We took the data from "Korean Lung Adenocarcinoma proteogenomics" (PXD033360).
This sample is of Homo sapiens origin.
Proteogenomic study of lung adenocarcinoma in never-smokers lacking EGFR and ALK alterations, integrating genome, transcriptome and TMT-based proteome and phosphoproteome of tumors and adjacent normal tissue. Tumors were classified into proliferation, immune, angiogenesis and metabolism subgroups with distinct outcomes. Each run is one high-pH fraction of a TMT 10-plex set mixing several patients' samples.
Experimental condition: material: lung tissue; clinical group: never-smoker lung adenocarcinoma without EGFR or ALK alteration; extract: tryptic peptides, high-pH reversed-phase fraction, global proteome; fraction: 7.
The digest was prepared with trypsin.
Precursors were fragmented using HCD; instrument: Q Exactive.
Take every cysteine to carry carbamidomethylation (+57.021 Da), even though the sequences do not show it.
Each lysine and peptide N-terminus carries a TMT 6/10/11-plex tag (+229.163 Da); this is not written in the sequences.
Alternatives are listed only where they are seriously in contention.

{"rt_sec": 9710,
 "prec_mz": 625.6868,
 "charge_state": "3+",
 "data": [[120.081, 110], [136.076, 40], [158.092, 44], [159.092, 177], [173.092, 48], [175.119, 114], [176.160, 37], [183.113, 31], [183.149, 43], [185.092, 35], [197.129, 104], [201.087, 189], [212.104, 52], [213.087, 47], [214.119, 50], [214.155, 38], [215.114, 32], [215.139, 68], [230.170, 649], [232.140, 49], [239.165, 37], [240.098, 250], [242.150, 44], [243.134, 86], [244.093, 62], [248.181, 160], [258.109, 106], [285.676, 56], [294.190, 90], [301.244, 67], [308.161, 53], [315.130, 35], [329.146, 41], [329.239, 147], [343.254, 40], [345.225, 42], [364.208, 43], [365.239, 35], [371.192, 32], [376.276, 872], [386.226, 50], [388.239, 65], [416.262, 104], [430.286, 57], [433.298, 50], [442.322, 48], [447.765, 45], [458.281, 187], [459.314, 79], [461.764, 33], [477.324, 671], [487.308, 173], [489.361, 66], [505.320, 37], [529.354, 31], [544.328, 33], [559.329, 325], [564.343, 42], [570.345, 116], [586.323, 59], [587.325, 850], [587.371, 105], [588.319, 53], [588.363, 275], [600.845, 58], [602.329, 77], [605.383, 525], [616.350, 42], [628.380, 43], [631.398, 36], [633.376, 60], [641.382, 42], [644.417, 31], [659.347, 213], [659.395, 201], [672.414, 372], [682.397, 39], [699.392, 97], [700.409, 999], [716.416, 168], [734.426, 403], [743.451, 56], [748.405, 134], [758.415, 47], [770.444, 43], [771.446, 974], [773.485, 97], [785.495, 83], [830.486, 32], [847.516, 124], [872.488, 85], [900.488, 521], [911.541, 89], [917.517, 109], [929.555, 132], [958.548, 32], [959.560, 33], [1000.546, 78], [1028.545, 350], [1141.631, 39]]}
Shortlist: {"VEELAEQLEQTK": "very strong, 99%"}
Theoretical neutral mass: 1874.0403 Da | Mass error: -0.9 ppm | Cleavages seen: 11 of 11 | Source protein: Myosin-9 (MYH9, P35579) | Residues: 1198-1209 | Taxon: Homo sapiens | Specificity: one end was not made by the enzyme
Annotation: 376.28 [y1+], 477.32 [y2+], 239.17 [y2++], 605.38 [y3+], 734.43 [y4+], 847.52 [y5+], 329.24 [b1+], 458.28 [b2+], 587.33 [b3+], 700.41 [b4+], 771.45 [b5+], 900.49 [b6+], 1028.55 [b7+], 1141.63 [b8+], 459.31 [y2-H2O+], 587.37 [y3-H2O+], 294.19 [y3-H2O++], 716.42 [y4-H2O+], 830.49 [y5-NH3+], 958.55 [y6-NH3+], 682.40 [b4-H2O+], 301.24 [a1+], 430.29 [a2+], 559.33 [a3+], 672.41 [a4+], 743.45 [a5+], 872.49 [a6+], 1000.55 [a7+], 173.09 [internal-AE-CO], 201.09 [internal-AE], 214.16 [internal-QL-CO], 215.14 [internal-EL-CO], 240.10 [internal-EQ-H2O], 242.15 [internal-QL], 243.13 [internal-EL], 258.11 [internal-EQ], 329.15 [internal-AEQ], 371.19 [internal-EQL], 230.17 [cleaved tag], 959.56 [y6-NH3+ isotope]